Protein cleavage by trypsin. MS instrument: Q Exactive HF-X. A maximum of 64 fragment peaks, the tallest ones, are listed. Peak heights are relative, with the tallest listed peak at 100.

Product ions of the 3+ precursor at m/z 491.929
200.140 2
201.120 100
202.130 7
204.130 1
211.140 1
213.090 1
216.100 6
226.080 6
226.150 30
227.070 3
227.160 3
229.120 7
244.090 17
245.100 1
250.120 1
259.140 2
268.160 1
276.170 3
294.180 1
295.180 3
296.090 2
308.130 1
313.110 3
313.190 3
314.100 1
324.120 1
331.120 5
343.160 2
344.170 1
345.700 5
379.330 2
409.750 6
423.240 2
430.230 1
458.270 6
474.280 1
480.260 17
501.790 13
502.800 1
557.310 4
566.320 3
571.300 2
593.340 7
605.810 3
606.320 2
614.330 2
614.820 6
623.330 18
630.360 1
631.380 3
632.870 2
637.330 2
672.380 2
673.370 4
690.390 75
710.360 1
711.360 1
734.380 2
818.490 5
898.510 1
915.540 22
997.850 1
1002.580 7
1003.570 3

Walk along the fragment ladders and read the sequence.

For precursor m/z 491.929 and charge 3+: neutral mass 1472.765 Da.

y series, reading in from the C-terminus, initial value water plus a proton (19.018):
y2 276.170: +257.152 = a gap that may be E + K, or R + T (this step gives no order)
y3 423.240: +147.070 = F
y4 480.260: +57.020 = G
y5 593.340: +113.080 = L/I
y6 690.390: +97.050 = P
y7 818.490: +128.100 = K
y8 915.540: +97.050 = P
y9 1002.580: +87.040 = S
Mass difference, last y ion to MH+: 471.19 = a stretch of undetermined residues

b-ion series, N-terminus onward, starting at 1.007 (a proton):
b2 229.120: +228.113 = a gap that may be D + L/I, or E + V, or M + P (this step gives no order)
b3 343.160: +114.040 = N

Across the two ladders, b 343.160 to the complement of y 1002.580: 129.04 = E

Putting the steps together: [228.113 Da]NESPKPLGF[257.152 Da]. This is not a full sequence. Leu and Ile weigh the same, so both are written L.

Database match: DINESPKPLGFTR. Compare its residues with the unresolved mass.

DI weighs 228.111, for the gap of 228.113.
TR weighs 257.149, for the gap of 257.152.
Calculated mass 1472.762 Da; observed 1472.765 Da.

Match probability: 0.99
Fragment matches: a2 = 201.12; b2 = 229.12; y2-NH3 = 259.14; y2 = 276.17; internal SPK = 313.19; b3 = 343.16; y6(2+) = 345.70; y7(2+) = 409.75; y3 = 423.24; y8(2+) = 458.27; y4 = 480.26; y9(2+) = 501.79; y10-H2O(2+) = 557.31; y10(2+) = 566.32; y5 = 593.34; y11-H2O(2+) = 614.33; y11-NH3(2+) = 614.82; y11(2+) = 623.33; y6-H2O = 672.38; y6-NH3 = 673.37; y6 = 690.39; y7 = 818.49; y8-NH3 = 898.51; y8 = 915.54; y9 = 1002.58